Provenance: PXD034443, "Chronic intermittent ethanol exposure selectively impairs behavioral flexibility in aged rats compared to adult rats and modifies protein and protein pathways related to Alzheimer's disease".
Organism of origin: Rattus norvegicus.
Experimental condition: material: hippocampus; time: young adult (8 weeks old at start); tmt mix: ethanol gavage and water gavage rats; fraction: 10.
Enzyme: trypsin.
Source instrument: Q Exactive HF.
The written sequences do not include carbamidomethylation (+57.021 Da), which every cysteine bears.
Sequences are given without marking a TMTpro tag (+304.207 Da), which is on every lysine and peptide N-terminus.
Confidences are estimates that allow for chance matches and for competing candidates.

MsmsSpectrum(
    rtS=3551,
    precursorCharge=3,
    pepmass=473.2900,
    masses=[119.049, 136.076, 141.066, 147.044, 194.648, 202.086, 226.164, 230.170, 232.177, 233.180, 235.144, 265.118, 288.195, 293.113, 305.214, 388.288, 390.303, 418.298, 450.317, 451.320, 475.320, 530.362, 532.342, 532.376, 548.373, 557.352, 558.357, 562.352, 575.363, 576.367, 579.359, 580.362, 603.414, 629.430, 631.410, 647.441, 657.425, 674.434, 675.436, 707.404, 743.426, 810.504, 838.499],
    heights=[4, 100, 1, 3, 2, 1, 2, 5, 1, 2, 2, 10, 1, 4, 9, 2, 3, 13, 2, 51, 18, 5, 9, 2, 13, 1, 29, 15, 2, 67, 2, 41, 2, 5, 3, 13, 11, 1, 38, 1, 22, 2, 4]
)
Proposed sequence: LGTVYEK - firm, 99%
PTMs: only the fixed ones
Mass error: +0.6 ppm
Intensity explained: 89%
Cleavages seen: 6 of 6
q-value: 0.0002
Protein match: Heat shock 70 kDa protein 4L (Hspa4l, F7F2F3)
Organism: Rattus norvegicus
Order taken from the database: none
Marked peaks: imm(Y) at 136.076; y1++ at 226.164; int YE-CO at 265.118; int YE at 293.113; tag ion at 305.214; a1 at 390.303; b1 at 418.298; y1 at 451.320; b2 at 475.320; a3 at 548.373; b3-H2O at 558.357; y2-H2O at 562.352; b3 at 576.367; y2 at 580.362; a4 at 647.441; b4-H2O at 657.425; b4 at 675.436; y3 at 743.426; a5 at 810.504; b5 at 838.499